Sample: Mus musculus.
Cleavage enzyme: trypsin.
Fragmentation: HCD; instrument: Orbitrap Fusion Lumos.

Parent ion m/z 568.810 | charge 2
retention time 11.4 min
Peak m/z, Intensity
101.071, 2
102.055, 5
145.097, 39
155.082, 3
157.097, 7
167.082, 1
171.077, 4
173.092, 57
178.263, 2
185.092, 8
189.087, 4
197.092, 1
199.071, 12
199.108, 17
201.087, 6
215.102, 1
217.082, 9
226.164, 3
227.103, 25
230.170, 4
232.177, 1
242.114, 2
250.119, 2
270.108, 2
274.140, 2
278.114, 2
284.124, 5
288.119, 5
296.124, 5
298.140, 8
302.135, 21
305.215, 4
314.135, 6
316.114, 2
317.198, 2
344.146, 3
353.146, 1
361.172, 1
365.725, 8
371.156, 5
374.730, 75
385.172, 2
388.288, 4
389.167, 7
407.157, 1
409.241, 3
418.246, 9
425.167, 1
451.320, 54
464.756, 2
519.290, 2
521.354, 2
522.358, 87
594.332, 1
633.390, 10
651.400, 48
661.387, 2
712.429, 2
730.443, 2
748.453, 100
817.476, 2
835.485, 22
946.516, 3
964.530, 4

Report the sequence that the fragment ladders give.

Precursor at m/z 568.810 and 2+, hence neutral mass 1135.605 Da.

y ladder, starting at 19.018 for water plus a proton, read from the C-terminus:
y1 451.320: +432.302 = K(+304.21)
y2 522.358: +71.038 = A
y3 651.400: +129.042 = E
y4 748.453: +97.053 = P
y5 835.485: +87.032 = S
y6 964.530: +129.045 = E
From the last y ion up to MH+: 172.08 = a gap consistent with A + T

From the N-terminus, the b series, with one proton (1.007) as its origin:
b2 173.092: +172.085 = a gap consistent with A + T
b3 302.135: +129.043 = E
b4 389.167: +87.032 = S

These steps get as far as [172.085]ESPEAK[+304.2071], leaving the gaps open.

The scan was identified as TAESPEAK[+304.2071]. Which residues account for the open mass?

172.085 = TA (calculated 172.085)
The whole peptide comes to 1135.605 Da, against 1135.605 measured.

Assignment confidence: 99%
Fragment assignments: 748.45 -> y4, 522.36 -> y2, 374.73 -> y4++, 173.09 -> b2, 451.32 -> y1, 651.40 -> y3, 145.10 -> a2, 227.10 -> int(PE), 835.49 -> y5, 302.14 -> b3, 199.11 -> int(PE-CO), 199.07 -> int(ES-H2O), 633.39 -> y3-H2O, 418.25 -> y5++, 217.08 -> int(ES), 365.73 -> y4-H2O++, 185.09 -> int(SP), 298.14 -> int(PEA), 389.17 -> b4, 157.10 -> int(SP-CO), 314.14 -> int(ESP), 201.09 -> int(AE), 288.12 -> int(AES), 371.16 -> b4-H2O, 102.06 -> Imm-E, 284.12 -> b3-H2O, 296.12 -> int(ESP-H2O), 305.22 -> cleaved tag, 964.53 -> y6, 189.09 -> int(ES-CO), 155.08 -> b2-H2O, 409.24 -> y5-H2O++, 946.52 -> y6-H2O, 730.44 -> y4-H2O, 274.14 -> a3, 270.11 -> int(AES-H2O), 817.48 -> y5-H2O, 385.17 -> int(AESP), 167.08 -> int(SP-H2O), 361.17 -> a4